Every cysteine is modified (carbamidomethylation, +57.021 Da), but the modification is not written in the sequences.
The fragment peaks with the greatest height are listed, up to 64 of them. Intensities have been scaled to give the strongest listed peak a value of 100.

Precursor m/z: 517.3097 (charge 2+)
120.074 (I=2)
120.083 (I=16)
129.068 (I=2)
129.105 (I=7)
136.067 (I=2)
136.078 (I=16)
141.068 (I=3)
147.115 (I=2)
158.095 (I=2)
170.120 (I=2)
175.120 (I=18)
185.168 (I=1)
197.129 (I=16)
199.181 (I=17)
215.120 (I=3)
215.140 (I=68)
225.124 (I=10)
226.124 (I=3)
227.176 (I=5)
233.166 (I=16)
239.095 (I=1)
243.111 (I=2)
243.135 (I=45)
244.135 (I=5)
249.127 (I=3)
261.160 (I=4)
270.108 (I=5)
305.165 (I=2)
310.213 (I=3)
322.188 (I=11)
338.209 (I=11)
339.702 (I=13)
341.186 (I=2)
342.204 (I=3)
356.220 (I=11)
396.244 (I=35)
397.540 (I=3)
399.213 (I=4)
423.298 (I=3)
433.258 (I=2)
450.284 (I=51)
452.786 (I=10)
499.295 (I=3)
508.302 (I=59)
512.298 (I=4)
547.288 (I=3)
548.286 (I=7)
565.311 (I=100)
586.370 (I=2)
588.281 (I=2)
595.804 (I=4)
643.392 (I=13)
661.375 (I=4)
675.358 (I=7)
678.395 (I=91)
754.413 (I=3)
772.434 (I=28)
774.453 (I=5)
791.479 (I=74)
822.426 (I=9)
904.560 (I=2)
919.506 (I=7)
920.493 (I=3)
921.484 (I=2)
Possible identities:
  ELLIDKFR - secure, 99%
Chemical formula: C48H80N12O13
Calculated mass: 1032.5968 Da
Share of listed intensity explained: 77%
Bond coverage: 7 of 7
Protein match: mRNA cap guanine-N(7) methyltransferase (RNMT, O43148)
Protein's organism: Homo sapiens
Measured neutral mass: 1032.605 Da
Stretches of unproven order: none
Fragment annotation:
F immonium	120.083
y1-NH3	158.095
y1	175.120
internal-LL-CO	199.181
a2	215.140
b2-H2O	225.124
internal-LL	227.176
b2	243.135
y2-NH3	305.165
y2	322.188
b3-H2O	338.209
y5++	339.702
internal-LID	342.204
b3	356.220
y6++	396.244
y3-NH3	433.258
y3	450.284
y7++	452.786
p-H2O++	508.302
y4-NH3	548.286
y4	565.311
y5-NH3	661.375
y5	678.395
y6-NH3	774.453
y6	791.479
y7	904.560

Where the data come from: Sample origin: Homo sapiens. The enzyme used for digestion was trypsin. Acquired with HCD fragmentation.